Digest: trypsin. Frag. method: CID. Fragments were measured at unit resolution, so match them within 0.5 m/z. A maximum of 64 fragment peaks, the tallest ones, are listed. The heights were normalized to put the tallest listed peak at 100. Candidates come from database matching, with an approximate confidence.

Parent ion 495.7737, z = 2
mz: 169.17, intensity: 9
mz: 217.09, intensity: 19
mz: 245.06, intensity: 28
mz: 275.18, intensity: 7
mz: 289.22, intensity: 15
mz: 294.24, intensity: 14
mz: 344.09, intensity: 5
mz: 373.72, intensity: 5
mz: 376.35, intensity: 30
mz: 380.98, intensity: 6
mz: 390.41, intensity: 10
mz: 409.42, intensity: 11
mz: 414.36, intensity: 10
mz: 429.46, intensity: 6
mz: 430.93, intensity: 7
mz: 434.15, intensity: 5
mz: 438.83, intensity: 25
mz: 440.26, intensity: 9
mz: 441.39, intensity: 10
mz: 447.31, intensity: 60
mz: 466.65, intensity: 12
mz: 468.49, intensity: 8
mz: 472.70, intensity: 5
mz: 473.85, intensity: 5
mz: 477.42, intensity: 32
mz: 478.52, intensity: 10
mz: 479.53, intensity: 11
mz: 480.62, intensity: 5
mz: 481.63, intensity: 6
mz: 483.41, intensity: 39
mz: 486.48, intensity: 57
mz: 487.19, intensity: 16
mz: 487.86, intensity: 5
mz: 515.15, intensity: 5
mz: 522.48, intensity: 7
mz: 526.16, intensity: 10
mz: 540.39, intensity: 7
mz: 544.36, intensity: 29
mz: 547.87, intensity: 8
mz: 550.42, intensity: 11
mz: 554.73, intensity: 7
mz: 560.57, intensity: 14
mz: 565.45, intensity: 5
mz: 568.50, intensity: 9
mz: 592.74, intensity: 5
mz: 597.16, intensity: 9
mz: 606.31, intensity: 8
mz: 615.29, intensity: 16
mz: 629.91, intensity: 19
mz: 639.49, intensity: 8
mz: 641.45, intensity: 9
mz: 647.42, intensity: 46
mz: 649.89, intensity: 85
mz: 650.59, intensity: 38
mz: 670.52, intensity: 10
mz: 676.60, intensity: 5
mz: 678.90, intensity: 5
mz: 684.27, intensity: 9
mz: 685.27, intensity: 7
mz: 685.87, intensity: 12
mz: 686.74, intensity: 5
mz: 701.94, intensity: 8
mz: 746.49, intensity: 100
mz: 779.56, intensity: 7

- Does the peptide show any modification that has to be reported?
  Nope.

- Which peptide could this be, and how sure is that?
  LMVSLASGGR (0.99)

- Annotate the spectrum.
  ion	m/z
b2	245.06
y3	289.22
y4	376.35
y5	447.31
prec-H2O 2+	486.48
b5	544.36
b6	615.29
y7	647.42
y8	746.49